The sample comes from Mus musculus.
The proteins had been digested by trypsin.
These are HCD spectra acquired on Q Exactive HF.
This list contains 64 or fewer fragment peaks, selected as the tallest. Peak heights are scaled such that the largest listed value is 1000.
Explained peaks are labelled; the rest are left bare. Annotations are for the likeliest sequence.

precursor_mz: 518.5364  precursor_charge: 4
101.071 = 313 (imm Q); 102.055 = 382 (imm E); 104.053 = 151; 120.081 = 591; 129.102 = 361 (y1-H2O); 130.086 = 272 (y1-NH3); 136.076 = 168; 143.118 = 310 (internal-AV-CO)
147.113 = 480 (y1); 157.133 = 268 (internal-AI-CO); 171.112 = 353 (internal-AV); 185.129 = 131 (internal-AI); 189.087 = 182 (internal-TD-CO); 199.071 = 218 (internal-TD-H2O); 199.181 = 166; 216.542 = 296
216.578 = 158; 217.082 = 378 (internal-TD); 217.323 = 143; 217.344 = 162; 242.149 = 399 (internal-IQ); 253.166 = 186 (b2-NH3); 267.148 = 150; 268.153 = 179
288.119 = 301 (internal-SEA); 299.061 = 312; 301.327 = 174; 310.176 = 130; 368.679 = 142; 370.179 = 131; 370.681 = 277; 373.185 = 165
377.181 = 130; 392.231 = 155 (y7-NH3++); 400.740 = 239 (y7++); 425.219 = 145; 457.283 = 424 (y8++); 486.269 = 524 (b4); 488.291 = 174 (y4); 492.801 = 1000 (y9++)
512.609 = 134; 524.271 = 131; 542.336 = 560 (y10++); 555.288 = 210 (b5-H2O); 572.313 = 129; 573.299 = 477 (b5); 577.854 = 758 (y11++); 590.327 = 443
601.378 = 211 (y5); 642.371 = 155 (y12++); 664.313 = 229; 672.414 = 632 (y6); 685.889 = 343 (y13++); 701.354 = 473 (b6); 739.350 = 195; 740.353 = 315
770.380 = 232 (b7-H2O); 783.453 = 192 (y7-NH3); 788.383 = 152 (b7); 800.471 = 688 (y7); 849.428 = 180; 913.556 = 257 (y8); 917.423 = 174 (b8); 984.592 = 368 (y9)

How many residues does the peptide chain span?
19 residues.

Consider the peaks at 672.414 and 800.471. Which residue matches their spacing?
Observed difference: 128.057. Matching residue: glutamine (Q). Residue mass: 128.059.

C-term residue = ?
Lysine, i.e. K.

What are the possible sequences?
LRTDSQSEAVAIQAIRNAK (0.99)